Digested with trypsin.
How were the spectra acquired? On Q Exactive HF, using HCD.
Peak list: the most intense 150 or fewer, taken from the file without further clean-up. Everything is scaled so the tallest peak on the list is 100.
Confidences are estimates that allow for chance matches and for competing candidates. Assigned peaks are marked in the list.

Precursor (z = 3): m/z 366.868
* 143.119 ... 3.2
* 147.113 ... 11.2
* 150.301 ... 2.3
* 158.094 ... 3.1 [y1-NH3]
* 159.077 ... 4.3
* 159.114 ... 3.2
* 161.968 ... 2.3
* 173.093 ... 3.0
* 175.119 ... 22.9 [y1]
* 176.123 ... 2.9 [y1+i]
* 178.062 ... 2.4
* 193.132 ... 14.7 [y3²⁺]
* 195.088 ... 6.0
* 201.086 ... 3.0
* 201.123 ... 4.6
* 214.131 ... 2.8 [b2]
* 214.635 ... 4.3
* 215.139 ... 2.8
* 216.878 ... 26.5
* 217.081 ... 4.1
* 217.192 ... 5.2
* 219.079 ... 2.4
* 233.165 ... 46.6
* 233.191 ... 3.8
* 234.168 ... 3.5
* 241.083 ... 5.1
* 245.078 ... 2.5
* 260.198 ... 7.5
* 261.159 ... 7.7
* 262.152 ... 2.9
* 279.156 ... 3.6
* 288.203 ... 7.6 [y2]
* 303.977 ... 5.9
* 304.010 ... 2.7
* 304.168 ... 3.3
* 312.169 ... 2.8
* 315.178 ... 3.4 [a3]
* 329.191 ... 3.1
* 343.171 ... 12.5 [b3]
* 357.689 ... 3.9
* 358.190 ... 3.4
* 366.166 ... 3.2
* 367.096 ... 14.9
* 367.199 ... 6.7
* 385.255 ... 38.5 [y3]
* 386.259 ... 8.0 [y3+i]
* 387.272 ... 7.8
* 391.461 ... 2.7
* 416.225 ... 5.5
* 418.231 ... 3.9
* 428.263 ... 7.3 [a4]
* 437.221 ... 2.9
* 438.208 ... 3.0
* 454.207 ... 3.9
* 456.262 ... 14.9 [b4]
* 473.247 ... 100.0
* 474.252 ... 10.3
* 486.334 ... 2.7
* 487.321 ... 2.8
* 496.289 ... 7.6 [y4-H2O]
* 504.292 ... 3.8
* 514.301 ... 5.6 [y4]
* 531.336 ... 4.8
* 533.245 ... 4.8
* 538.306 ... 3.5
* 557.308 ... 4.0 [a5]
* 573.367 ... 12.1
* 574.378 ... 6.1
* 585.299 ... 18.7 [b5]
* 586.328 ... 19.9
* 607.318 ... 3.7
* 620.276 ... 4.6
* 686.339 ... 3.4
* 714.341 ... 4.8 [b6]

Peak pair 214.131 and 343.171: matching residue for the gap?
That is a gap of 129.040, so it matches glutamate (E) (residue mass 129.043).

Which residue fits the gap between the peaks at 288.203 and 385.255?
Here the gap is 97.052, a match for proline (P) with its residue mass of 97.053.

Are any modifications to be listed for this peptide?
None to report.

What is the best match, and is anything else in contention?
GRELEEPIR (0.99)

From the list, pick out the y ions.
y1, y2, y3 and y4.

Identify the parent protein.
Citramalyl-CoA lyase, mitochondrial (clybl, Q1JPT8), residues 160 to 168.

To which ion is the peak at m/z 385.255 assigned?
The peak at m/z 385.255 is the ion y3, which here means the last 3 residues (PIR), charge 1+.

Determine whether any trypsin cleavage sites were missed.
1 (after R2).